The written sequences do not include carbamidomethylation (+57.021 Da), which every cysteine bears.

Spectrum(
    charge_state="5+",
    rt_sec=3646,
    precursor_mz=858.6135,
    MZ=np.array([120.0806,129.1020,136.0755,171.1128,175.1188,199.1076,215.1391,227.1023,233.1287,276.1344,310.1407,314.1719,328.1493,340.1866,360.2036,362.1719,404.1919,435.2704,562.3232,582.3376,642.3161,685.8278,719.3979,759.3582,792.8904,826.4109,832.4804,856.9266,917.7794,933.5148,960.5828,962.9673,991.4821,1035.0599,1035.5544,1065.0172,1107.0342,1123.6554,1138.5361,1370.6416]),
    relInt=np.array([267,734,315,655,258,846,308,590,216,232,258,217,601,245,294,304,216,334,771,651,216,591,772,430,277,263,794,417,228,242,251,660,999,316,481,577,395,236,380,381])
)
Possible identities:
#1 TPELNLDQFHDKTPYTIM(ox)FGPDKCGEDYKLHFIFR | 0.90
Mods: oxidation on M18
Error: -2.0 ppm
Matched intensity: 74%
Bond coverage: 15 of 34
Order taken from the database: T1-P2, L4-I17, P21-D22, C24-D27, I33-F34
Ion assignments:
120.0806 immonium F
136.0755 immonium Y
171.1128 a2+
175.1188 y1+
199.1076 b2+
215.1391 internal TI
227.1023 internal PE
276.1344 internal QF
310.1407 b3-H2O+
328.1493 b3+
340.1866 internal PEL
360.2036 y5++
362.1719 internal TPY
435.2704 y3+
562.3232 y8++
582.3376 y4+
642.3161 y15+++
719.3979 y5+
759.3582 y18+++
792.8904 y12++
832.4804 y6+
856.9266 y13++
960.5828 y7+
962.9673 y15++
991.4821 y16++
1065.0172 y17++
1138.5361 y18++

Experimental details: Origin (species): Homo sapiens. The sample: clinical group: histologically normal; time: fetal; material: ovary; extract: basic reversed-phase peptide fractionation; method: basic reversed-phase fractionation, LTQ Orbitrap Elite; fraction: 02. The proteins had been digested by trypsin. Fragmented using HCD.